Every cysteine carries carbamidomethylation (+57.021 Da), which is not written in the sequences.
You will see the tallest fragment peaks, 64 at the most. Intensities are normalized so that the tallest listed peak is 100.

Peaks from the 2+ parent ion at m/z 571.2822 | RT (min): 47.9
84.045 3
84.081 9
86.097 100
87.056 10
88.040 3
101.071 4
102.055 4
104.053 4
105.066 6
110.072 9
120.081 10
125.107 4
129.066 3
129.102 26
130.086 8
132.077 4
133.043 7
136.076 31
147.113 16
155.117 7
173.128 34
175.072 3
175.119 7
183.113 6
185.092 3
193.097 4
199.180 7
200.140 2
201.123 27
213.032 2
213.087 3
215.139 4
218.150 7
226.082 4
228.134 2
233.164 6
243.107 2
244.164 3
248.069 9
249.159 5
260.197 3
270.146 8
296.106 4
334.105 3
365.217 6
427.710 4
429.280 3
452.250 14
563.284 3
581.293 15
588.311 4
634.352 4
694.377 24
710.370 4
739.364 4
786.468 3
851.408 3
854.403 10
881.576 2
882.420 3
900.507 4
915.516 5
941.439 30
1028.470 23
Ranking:
#1 LSSCLESFAK	0.99
Molecular formula: C49H80N12O17S | Share of listed intensity explained: 69% | Bond coverage: 9 of 9 | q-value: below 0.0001 | Protein: Ubiquitin carboxyl-terminal hydrolase (100122689, A0A7M7TC85) | Organism: Nasonia vitripennis | Neutral mass: 1140.550 Da
Fragment assignments:
147.11: y1+
218.15: y2+
365.22: y3+
452.25: y4+
581.29: y5+
694.38: y6+
854.40: y7+
427.71: y7++
941.44: y8+
1028.47: y9+
201.12: b2+
129.10: y1-H2O+
130.09: y1-NH3+
200.14: y2-H2O+
563.28: y5-H2O+
183.11: b2-H2O+
270.15: b3-H2O+
173.13: a2+
175.07: internal SS
248.07: internal SC
84.05: imm E-H2O
84.08: imm K-NH3
86.10: imm L/I
102.06: imm E
120.08: imm F
133.04: imm C(cam)

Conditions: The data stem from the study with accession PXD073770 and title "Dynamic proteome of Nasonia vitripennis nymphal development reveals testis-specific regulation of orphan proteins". Biological source: Nasonia vitripennis. The enzyme used for digestion was trypsin. Instrument used: Q Exactive HF.